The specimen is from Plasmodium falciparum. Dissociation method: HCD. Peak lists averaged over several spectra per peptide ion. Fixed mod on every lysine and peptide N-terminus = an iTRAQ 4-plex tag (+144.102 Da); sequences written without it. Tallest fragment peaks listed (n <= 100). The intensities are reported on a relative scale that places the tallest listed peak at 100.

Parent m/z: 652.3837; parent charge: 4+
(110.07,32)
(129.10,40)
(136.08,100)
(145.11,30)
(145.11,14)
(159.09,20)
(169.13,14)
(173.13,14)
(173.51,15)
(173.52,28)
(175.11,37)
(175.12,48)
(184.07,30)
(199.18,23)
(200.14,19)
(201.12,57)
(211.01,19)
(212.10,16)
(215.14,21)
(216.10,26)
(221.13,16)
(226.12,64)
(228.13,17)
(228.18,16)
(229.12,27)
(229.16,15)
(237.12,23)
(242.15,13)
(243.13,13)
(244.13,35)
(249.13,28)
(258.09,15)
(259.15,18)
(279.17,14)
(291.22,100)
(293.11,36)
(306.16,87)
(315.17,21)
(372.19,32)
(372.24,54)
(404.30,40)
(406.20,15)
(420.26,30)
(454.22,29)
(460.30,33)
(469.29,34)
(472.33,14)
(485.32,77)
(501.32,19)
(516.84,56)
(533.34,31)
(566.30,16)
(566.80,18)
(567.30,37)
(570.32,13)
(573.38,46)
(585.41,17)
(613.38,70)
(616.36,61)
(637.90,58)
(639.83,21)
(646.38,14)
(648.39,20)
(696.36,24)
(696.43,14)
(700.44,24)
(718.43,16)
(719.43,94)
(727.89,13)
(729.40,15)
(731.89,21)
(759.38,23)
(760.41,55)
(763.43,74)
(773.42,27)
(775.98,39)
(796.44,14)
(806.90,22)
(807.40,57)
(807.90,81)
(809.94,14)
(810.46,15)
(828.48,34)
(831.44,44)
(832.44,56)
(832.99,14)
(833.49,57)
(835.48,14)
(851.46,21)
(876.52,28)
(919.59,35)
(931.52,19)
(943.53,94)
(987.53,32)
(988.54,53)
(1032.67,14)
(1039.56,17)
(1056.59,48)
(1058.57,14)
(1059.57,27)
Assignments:
291.22 → y1
420.26 → y2
533.34 → y3
919.59 → y5
460.30 → y5++
1032.67 → y6
516.84 → y6++
573.38 → y7++
637.90 → y8++
719.43 → y9++
775.98 → y10++
833.49 → y11++
259.15 → b1
372.24 → b2
485.32 → b3
613.38 → b4
828.48 → b6
1056.59 → b8
696.43 → b5-H2O
810.46 → b6-H2O
1039.56 → b8-NH3
406.20 → int(IYE)
136.08 → imm(Y)
145.11 → tag ion
Likeliest peptide: NILQTNIDIYELINKIEK, probability 99%
Modifications: only the fixed ones
Theoretical neutral mass: 2605.5056 Da
Order not shown by the fragments: T5-N6, N14-K15